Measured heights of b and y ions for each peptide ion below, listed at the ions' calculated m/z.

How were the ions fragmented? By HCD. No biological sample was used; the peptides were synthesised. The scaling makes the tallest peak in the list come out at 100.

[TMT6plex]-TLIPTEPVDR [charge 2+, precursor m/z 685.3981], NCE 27
557.386; 100% <b3> | 813.410; 77% <y7> | 175.119; 61% <y1> | 486.267; 58% <y4> | 444.302; 44% <b2> | 884.529; 40% <b6> | 331.218; 23% <b1> | 1195.677; 16% <b9> | 926.494; 13% <y8> | 1039.578; 13% <y9>
755.486; 6% <b5> | 716.357; 3% <y6> | 290.146; 2% <y2> | 615.310; 2% <y5> | 1080.650; 2% <b8>

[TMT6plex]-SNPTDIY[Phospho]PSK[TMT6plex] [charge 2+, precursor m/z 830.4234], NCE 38
560.361; 100% <y3> | 744.373; 86% <b5> | 431.245; 76% <b2> | 376.276; 39% <y1> | 317.202; 35% <b1> | 803.390; 26% <y4> | 916.474; 26% <y5> | 857.457; 22% <b6> | 1100.486; 14% <b7> | 1229.602; 14% <y8>
629.346; 11% <b4> | 1031.501; 8% <y6> | 463.308; 5% <y2> | 528.298; 5% <b3> | 1132.549; 4% <y7> | 615.304; 2% <y8++> | 1343.645; 1% <y9>

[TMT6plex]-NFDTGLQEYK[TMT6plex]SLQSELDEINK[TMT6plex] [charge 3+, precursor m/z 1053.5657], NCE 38
606.308; 100% <b3> | 376.276; 61% <y1> | 490.319; 57% <y2> | 732.445; 54% <y4> | 344.213; 50% <b1> | 603.403; 31% <y3> | 827.946; 29% <b10++> | 871.462; 25% <b11++> | 847.472; 24% <y5> | 992.033; 24% <b13++>
1176.631; 23% <y8> | 764.378; 21% <b5> | 877.462; 19% <b6> | 960.556; 19% <y6> | 1005.520; 17% <b7> | 1134.563; 17% <b8> | 491.282; 16% <b2> | 1214.126; 15% <b17++> | 707.356; 14% <b4> | 928.004; 14% <b12++>
1013.067; 12% <y13++> | 1100.070; 12% <b15++> | 1277.194; 11% <y18++> | 1089.599; 10% <y7> | 931.535; 8% <y12++> | 1278.647; 8% <b18++> | 1304.690; 8% <y9> | 1504.806; 8% <y11> | 1035.549; 7% <b14++> | 1077.588; 6% <y14++>
1297.626; 6% <b9> | 1156.612; 4% <b16++> | 1226.670; 4% <y17++> | 1335.189; 4% <b19++> | 1417.774; 4% <y10> | 1141.618; 3% <y15++> | 1198.160; 3% <y16++> | 1334.708; 3% <y19++> | 1392.211; 3% <b20++> | 1408.242; 2% <y20++>

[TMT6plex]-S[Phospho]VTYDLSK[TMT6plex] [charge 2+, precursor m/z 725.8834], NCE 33
576.392; 100% <y3> | 376.276; 76% <y1> | 463.308; 58% <y2> | 955.530; 48% <y6> | 691.419; 43% <y4> | 397.169; 42% <b1> | 854.482; 37% <y5> | 1054.598; 25% <y7> | 875.375; 16% <b5>

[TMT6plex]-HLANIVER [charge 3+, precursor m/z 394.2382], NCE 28
367.229; 100% <b1> | 403.230; 46% <y3> | 630.357; 42% <y5> | 333.200; 29% <b4++> | 480.313; 24% <b2> | 240.660; 22% <b2++> | 516.314; 19% <y4> | 665.393; 19% <b4> | 276.179; 17% <b3++> | 304.162; 15% <y2>
175.119; 14% <y1> | 551.350; 12% <b3> | 701.394; 12% <y6> | 184.118; 7% <b1++> | 389.742; 3% <b5++> | 202.119; 1% <y3++> | 258.661; 1% <y4++> | 778.477; 1% <b5>

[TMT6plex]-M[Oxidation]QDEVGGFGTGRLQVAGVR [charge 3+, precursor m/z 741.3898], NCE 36
175.119; 100% <y1> | 801.939; 100% <y16++> | 737.418; 56% <y15++> | 742.457; 33% <y7> | 923.482; 33% <y18++> | 402.246; 22% <y4> | 501.314; 22% <y5> | 629.373; 22% <y6> | 687.884; 22% <y14++> | 749.334; 22% <b4>
859.453; 22% <y17++> | 331.209; 11% <y3> | 377.206; 11% <b1> | 478.293; 11% <y9++> | 620.291; 11% <b3> | 962.445; 11% <b7> | 974.991; 11% <b17++>

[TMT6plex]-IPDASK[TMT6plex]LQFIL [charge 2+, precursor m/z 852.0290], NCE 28
343.254; 100% <b1> | 786.482; 69% <b10++> | 1360.804; 39% <y10> | 729.940; 34% <b9++> | 555.334; 26% <b3> | 656.405; 21% <b8++> | 680.906; 15% <y10++> | 1148.724; 14% <y8> | 592.376; 7% <b7++> | 535.834; 4% <b6++>
626.371; 2% <b4> | 713.403; 1% <b5> | 1077.687; 1% <y7>

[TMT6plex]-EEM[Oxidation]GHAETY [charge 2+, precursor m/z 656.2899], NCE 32
515.229; 100% <b7++> | 415.189; 88% <b5++> | 450.708; 51% <b6++> | 565.753; 37% <b8++> | 692.312; 17% <b4> | 829.371; 17% <b5> | 283.129; 13% <y2> | 900.408; 8% <b6> | 182.081; 7% <y1> | 488.255; 7% <b2>
635.291; 6% <b3> | 620.267; 3% <y5> | 1029.451; 3% <b7> | 359.213; 2% <b1> | 412.171; 1% <y3> | 677.289; 1% <y6>

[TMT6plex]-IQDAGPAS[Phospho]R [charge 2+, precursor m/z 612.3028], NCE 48
586.340; 100% <b3> | 175.119; 48% <y1> | 714.398; 44% <b5> | 343.254; 40% <b1> | 657.377; 27% <b4> | 471.313; 19% <b2>